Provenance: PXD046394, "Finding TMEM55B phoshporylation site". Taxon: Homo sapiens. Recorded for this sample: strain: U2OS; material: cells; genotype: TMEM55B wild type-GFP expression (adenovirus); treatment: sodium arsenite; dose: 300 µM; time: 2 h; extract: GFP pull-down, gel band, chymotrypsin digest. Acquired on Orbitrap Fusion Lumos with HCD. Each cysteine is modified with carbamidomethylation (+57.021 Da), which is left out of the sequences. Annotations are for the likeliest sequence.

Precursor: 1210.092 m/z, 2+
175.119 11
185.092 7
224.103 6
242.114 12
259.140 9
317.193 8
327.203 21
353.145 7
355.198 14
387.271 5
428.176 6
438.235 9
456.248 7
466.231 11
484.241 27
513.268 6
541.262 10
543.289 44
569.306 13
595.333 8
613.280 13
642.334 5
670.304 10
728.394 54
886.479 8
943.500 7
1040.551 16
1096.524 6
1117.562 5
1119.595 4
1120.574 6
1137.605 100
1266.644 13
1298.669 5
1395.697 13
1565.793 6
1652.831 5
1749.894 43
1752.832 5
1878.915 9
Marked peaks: 175.119 y(1); 185.092 PS internal; 224.103 PSG-H2O internal; 242.114 PSG internal; 317.193 y(3); 353.145 b(4)-H2O; 355.198 PSGI internal; 428.176 b(5); 484.241 PSGIE internal; 513.268 a(6); 541.262 b(6); 543.289 y(5); 613.280 PSGLEE internal; 670.304 b(7); 886.479 y(8); 943.500 y(9); 1040.551 y(10); 1119.595 y(11)-H2O; 1120.574 y(11)-NH3; 1137.605 y(11); 1266.644 y(12); 1395.697 y(13); 1565.793 y(15); 1652.831 y(16); 1749.894 y(17); 1878.915 y(18)
Assignment: GEPSGIEPSGLEEPPGPFVPEAAR
Probability correct: 99%
Other contenders: none
Calculated mass: 2418.1703 Da
Intensity explained: 72%
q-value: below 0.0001
Observed mass: 2418.169 Da
Order taken from the database: G1-G5, G10-L11, P17-V19, P20-E21